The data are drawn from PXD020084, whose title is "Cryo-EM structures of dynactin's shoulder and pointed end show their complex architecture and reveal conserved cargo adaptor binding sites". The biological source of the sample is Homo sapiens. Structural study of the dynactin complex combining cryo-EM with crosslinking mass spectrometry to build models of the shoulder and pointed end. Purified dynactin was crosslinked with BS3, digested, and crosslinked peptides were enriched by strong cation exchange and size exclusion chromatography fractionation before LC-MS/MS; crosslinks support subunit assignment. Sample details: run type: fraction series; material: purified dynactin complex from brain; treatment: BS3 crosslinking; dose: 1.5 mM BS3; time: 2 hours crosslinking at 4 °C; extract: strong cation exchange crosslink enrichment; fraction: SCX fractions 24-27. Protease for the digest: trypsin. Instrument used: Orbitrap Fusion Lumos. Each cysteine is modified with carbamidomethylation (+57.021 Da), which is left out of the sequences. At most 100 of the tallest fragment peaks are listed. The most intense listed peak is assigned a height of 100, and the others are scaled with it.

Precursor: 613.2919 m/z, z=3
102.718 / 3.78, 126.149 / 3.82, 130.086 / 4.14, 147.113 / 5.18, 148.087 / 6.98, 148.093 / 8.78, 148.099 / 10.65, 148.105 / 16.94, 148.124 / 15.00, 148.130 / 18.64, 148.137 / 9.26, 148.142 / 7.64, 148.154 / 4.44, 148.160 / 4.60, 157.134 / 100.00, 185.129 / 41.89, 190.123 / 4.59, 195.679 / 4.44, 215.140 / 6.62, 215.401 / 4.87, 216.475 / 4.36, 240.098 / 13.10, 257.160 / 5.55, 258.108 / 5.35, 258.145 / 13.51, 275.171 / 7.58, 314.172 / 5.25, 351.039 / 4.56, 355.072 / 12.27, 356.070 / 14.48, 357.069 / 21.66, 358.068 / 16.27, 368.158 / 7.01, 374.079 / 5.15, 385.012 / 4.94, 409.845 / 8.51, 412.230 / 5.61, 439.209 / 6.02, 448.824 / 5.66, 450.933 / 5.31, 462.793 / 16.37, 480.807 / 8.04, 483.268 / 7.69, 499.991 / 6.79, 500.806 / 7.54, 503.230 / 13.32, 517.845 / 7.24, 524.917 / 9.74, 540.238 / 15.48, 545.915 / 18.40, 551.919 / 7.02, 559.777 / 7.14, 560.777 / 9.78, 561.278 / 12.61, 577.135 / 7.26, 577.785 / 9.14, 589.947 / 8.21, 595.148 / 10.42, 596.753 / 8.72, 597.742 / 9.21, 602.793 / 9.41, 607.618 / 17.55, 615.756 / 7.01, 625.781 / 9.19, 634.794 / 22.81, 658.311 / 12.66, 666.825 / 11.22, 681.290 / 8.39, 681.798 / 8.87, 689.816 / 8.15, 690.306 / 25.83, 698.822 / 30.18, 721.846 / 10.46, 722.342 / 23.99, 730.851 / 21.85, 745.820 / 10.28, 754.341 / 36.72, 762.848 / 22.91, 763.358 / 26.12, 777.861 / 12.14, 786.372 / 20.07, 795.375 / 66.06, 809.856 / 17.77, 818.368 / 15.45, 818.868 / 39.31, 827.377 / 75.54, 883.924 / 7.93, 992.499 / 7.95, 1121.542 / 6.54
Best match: ALEQQM[Oxidation]ESHREAHQK (confidence 0.99)
Modifications: oxidation on M6 | Formula: C74H120N26O27S | Theoretical neutral mass: 1836.8537 Da | Matched intensity: 54% | Backbone bonds with an ion: 11 of 14 | Protein match: Kinesin heavy chain isoform 5C (KIF5C, O60282) | Protein positions: 702-716 | Organism: Homo sapiens | Neutral mass: 1836.854 Da | Order not shown by the fragments: S8-E11
Ions assigned: a2 (157.134), y13 2+ (827.377), y13-CH4SO 2+ (795.375), b2 (185.129), y13-NH3 2+ (818.868), y12-NH3 2+ (754.341), y11 2+ (698.822), y11-NH3 2+ (690.306), y12 2+ (762.848), y10 2+ (634.794), y12-CH4SO 2+ (730.851), prec-NH3 3+ (607.618), y13-H2O 2+ (818.368), y2-NH3 (258.145), int EQ-H2O (240.098), y9 2+ (561.278), y11-CH4SO 2+ (666.825), y10-CH4SO 2+ (602.793), y10-H2O 2+ (625.781), y11-H2O 2+ (689.816), y8 (992.499), y14 2+ (883.924), y4 (483.268), y2 (275.171), y13 3+ (551.919), y9 (1121.542), y3 (412.230), y2-H2O (257.160), int EQ (258.108), b3 (314.172), y1 (147.113), y1-NH3 (130.086)